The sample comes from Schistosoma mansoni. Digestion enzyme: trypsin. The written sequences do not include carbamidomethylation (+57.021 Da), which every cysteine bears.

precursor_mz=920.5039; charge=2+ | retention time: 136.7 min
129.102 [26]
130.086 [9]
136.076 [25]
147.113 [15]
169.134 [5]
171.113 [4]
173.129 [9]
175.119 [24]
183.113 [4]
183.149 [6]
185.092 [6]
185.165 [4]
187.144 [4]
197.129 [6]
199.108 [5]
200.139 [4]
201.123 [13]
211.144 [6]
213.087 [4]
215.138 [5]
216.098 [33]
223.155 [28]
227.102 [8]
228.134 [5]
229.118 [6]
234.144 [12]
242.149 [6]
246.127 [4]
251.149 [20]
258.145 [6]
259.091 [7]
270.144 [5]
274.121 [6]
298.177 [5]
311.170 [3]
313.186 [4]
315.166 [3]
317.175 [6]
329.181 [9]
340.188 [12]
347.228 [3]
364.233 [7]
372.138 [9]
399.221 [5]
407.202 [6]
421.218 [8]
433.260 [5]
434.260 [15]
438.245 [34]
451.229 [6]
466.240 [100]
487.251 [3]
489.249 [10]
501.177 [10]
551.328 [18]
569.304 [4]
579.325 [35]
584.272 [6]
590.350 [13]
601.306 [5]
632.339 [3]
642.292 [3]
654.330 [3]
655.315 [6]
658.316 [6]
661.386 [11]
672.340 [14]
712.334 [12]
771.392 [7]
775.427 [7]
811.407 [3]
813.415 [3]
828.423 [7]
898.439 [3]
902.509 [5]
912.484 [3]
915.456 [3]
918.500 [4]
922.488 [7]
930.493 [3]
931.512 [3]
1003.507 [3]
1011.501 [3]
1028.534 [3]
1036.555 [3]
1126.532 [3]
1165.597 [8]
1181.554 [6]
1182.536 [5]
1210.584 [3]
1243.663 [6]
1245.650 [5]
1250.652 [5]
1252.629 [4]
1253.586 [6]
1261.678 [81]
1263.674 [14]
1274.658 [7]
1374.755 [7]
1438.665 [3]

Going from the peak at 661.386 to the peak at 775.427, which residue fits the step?
The two peaks differ by 114.041; this matches asparagine (N), residue mass 114.043.

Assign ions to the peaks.
466.24,b4
1261.68,y12
579.33,b5
438.25,a4
216.10,b2
129.10,y1-H2O
551.33,a5
434.26,y4
147.11,y1
590.35,y6
234.14,y2
340.19,int. IPE
661.39,y7
130.09,y1-NH3
329.18,b3
364.23,int. IHI
775.43,y8
1374.76,y13
922.49,y9
1243.66,y12-H2O
1250.65,b11
228.13,int. AGV
918.50,b8
311.17,b3-H2O
315.17,int. AGVS
347.23,y3
487.25,int. PELF

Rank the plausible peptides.
SQIHIPELFNAGVSLSK
Assignment confidence: very strong

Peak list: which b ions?
b2, b3, b4, b5, b8 and b11.

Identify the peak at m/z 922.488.
m/z 922.488, ion y9, the last 9 residues (FNAGVSLSK), charge 1+.